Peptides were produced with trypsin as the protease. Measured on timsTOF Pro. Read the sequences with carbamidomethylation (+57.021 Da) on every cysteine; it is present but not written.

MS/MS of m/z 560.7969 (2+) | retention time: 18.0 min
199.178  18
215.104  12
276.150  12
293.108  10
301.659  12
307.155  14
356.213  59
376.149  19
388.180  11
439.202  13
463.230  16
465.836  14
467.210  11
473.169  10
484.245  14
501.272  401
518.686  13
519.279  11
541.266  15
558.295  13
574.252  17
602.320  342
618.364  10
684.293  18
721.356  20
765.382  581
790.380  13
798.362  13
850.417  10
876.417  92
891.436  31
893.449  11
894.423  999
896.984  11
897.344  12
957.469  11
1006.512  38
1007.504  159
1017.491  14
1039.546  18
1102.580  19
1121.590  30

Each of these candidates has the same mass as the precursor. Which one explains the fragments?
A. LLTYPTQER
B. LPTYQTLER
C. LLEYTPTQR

Answer: C (LLEYTPTQR). Matching b and y ions: 2 for A, 1 for B and 7 for C.

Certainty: 0.99
Fragment annotation:
894.423: y7
765.382: y6
501.272: y4
602.320: y5
1007.504: y8
876.417: y7-H2O
356.213: b3
199.178: a2
484.245: y4-NH3
439.202: y7-NH3^2+
301.659: y5^2+
519.279: b4
293.108: EY internal